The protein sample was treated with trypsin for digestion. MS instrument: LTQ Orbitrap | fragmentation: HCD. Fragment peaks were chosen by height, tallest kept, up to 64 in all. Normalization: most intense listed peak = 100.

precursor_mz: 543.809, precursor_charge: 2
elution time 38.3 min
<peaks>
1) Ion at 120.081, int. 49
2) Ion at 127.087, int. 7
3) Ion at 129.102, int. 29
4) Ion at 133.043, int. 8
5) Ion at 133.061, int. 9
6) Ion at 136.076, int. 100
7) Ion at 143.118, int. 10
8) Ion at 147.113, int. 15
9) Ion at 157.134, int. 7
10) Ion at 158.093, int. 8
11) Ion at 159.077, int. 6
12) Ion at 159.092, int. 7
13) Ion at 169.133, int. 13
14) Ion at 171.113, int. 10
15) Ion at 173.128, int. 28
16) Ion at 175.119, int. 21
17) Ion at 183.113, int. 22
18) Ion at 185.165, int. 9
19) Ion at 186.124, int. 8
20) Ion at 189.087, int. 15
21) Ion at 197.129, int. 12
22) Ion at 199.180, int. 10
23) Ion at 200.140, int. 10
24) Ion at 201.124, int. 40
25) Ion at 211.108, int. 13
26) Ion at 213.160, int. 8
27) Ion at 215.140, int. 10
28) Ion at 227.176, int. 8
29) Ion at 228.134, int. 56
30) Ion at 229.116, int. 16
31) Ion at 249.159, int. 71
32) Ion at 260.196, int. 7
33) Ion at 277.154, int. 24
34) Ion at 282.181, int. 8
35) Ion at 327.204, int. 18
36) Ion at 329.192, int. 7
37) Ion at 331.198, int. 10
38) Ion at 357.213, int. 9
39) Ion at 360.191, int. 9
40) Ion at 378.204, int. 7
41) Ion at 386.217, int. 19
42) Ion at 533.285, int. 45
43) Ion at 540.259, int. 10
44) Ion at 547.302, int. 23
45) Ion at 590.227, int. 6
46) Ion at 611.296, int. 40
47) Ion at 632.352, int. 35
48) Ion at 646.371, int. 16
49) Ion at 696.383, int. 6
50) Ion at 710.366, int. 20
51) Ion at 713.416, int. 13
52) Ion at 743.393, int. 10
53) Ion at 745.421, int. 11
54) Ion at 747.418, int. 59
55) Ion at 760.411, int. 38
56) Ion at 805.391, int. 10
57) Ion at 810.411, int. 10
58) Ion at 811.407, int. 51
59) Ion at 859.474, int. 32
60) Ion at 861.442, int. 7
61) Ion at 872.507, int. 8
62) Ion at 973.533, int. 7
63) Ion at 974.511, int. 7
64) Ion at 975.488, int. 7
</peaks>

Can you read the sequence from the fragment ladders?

Precursor m/z 543.809 at 2+ works out to 1085.603 Da neutral mass.

With water plus a proton (19.018) as the starting point, the y ladder from the C-terminus reads:
y1 175.119: +156.101 = R
y3 329.192: +154.073 = a gap that could be G + P
y4 386.217: +57.025 = G
y5 533.285: +147.068 = F
y6 632.352: +99.067 = V
y7 760.411: +128.059 = Q
y8 859.474: +99.063 = V
y9 973.533: +114.059 = N
Subtracting the last y ion from MH+: 113.08 = L/I

Take a proton (1.007) as the start and read the b series from the N-terminus:
b2 228.134: +227.127 = a gap that could be A + R, or L/I + N, or Q + V
b3 327.204: +99.070 = V

Together the steps give LNVQVFG<gap 154.073>R, with each open stretch written as its mass. L = Leu or Ile.

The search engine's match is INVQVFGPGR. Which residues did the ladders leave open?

154.073 Da is PG, whose residues add up to 154.074.
Its calculated mass is 1085.598 Da, and the precursor gives 1085.603.

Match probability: 0.99
Peak identities: 228.134: b2, 120.081: Imm-F, 533.285: y5, 760.411: y7, 632.352: y6, 859.474: y8, 175.119: y1, 386.217: y4, 327.204: b3, 211.108: b2-NH3, 200.140: a2, 743.393: y7-NH3, 158.093: y1-NH3, 973.533: y9, 329.192: y3